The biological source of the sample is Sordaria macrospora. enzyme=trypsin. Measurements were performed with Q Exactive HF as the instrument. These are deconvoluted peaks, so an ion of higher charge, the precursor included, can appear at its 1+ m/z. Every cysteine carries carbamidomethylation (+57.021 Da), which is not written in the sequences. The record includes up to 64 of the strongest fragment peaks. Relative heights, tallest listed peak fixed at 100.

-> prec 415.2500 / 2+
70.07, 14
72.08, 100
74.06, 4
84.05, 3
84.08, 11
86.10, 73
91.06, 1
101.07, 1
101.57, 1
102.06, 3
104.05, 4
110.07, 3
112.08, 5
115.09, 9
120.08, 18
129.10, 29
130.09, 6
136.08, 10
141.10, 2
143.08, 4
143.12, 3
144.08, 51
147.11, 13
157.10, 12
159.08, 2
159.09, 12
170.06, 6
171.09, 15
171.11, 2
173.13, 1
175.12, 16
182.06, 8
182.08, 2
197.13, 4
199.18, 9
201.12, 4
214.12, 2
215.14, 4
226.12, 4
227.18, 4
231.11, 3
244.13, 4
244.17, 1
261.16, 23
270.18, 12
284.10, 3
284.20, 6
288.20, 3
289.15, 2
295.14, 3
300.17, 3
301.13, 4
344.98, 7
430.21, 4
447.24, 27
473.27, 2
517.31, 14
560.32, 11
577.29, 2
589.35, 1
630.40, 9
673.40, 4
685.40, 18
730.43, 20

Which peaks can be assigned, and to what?
147.11 y1 | 261.16 y2 | 447.24 y3 | 560.32 y4 | 673.40 y5 | 730.43 y6 | 157.10 b2 | 270.18 b3 | 130.09 y1-NH3 | 244.13 y2-NH3 | 430.21 y3-NH3 | 129.10 a2 | 199.18 internal LI-CO | 227.18 internal LI | 300.17 internal IW | 301.13 internal WN | 72.08 imm V | 84.08 imm K-NH3 | 86.10 imm L/I | 159.09 imm W

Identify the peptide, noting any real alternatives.
VGLIWNK (0.99)